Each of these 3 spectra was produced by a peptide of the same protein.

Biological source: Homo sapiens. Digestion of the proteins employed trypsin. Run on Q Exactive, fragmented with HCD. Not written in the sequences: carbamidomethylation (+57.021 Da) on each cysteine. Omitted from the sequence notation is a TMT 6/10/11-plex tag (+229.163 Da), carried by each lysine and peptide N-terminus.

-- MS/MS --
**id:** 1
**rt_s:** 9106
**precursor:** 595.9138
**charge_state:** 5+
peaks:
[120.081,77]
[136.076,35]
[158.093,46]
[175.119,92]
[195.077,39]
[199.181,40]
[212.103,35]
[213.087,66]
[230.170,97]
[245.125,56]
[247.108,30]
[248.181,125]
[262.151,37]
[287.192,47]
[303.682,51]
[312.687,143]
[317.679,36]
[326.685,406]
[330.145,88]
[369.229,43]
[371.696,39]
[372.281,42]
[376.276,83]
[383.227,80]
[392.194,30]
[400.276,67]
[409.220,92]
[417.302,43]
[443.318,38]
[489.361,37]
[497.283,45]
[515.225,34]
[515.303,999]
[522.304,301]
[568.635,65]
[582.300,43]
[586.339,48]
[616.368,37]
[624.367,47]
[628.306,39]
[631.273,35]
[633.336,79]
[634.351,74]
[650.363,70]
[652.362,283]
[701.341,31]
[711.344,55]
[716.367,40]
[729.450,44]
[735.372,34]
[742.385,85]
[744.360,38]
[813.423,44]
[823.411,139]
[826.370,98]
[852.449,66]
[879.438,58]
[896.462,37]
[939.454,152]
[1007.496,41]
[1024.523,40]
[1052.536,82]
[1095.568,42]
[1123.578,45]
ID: GLDHLLDENRVPDLAQM(+15.99)YQLFSR, probability 90%
Peak assignments: 175.119 y1, 262.151 y2, 409.220 y3, 522.304 y4, 650.363 y5, 813.423 y6, 287.192 b1, 400.276 b2, 515.303 b3, 652.362 b4, 326.685 b4^2, 383.227 b5^2, 497.283 b7^2, 852.449 b13^2, 568.635 b13^3, 158.093 y1-NH3, 245.125 y2-NH3, 392.194 y3-NH3, 633.336 y5-NH3, 896.462 y7-CH4SO, 1024.523 y8-CH4SO, 628.306 y10-NH3^2, 634.351 b4-H2O, 317.679 b4-H2O^2, 372.281 a2, 624.367 a4, 213.087 PD internal, 515.225 DENR internal, 120.081 imm F, 136.076 imm Y, 230.170 cleaved tag

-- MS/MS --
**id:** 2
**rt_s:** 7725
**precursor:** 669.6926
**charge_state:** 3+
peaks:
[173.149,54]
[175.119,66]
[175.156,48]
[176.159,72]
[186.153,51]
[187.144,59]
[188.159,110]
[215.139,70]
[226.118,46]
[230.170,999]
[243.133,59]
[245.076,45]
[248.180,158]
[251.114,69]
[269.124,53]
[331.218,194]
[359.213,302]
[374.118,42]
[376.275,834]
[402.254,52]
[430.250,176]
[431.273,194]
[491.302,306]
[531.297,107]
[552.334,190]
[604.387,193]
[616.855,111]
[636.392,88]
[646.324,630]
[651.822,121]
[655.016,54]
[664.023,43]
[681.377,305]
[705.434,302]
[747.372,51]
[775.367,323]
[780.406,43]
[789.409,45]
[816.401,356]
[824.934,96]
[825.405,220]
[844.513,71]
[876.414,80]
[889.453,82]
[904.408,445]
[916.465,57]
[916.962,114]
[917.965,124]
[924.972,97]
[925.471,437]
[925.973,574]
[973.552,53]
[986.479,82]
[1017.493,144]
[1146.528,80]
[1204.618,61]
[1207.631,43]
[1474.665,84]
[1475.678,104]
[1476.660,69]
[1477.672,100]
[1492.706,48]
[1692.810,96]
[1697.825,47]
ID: EATDEELERTLDK, probability 99%
Peak assignments: 376.275 y1, 491.302 y2, 604.387 y3, 705.434 y4, 431.273 y5^2, 552.334 y7^2, 616.855 y8^2, 681.377 y9^2, 789.409 y11^2, 824.934 y12^2, 359.213 b1, 430.250 b2, 531.297 b3, 646.324 b4, 775.367 b5, 904.408 b6, 1017.493 b7, 1146.528 b8, 651.822 b9^2, 816.401 b12^2, 844.513 y5-NH3, 973.552 y6-NH3, 780.406 y11-H2O^2, 331.218 a1, 402.254 a2, 747.372 a5, 876.414 a6, 664.023 precursor-NH3^3, 187.144 TL-CO internal, 215.139 TL internal, 243.133 EL internal, 245.076 DE internal, 374.118 DEE internal, 230.170 cleaved tag

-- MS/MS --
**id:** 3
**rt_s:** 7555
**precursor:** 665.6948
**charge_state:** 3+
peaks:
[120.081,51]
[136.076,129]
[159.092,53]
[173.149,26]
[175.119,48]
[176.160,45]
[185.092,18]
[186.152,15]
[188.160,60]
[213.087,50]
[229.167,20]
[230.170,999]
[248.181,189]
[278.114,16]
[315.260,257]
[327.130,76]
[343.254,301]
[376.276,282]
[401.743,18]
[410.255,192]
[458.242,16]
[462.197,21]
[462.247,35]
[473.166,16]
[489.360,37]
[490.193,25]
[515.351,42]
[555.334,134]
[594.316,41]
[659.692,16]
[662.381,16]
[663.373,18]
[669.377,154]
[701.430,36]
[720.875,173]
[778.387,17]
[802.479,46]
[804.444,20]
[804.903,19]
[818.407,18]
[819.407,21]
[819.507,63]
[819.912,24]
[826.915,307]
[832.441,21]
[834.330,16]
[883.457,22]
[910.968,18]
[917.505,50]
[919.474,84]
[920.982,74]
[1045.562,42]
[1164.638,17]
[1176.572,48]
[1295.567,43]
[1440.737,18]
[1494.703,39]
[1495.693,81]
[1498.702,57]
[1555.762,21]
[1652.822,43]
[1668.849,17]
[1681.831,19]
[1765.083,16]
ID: LPDNYTQDTWRK, probability 99%
Peak assignments: 376.276 y1, 819.507 y4, 410.255 y4^2, 1440.737 y9, 720.875 y9^2, 1555.762 y10, 778.387 y10^2, 1652.822 y11, 826.915 y11^2, 343.254 b1, 555.334 b3, 669.377 b4, 832.441 b5, 1176.572 b8, 515.351 y2-NH3, 701.430 y3-NH3, 802.479 y4-NH3, 401.743 y4-NH3^2, 917.505 y5-NH3, 1045.562 y6-NH3, 818.407 y11-NH3^2, 315.260 a1, 804.444 a5, 659.692 precursor-H2O^3, 185.092 PD-CO internal, 213.087 PD internal, 278.114 NY internal, 327.130 PDN internal, 490.193 PDNY internal, 136.076 imm Y, 159.092 imm W, 230.170 cleaved tag

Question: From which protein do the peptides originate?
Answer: Cullin-4A (CUL4A, Q13619).

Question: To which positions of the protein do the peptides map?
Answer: LPDNYTQDTWRK (54-65), GLDHLLDENRVPDLAQMYQLFSR (306-328), EATDEELERTLDK (423-435).

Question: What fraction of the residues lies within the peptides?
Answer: 48 of 759 residues (6%).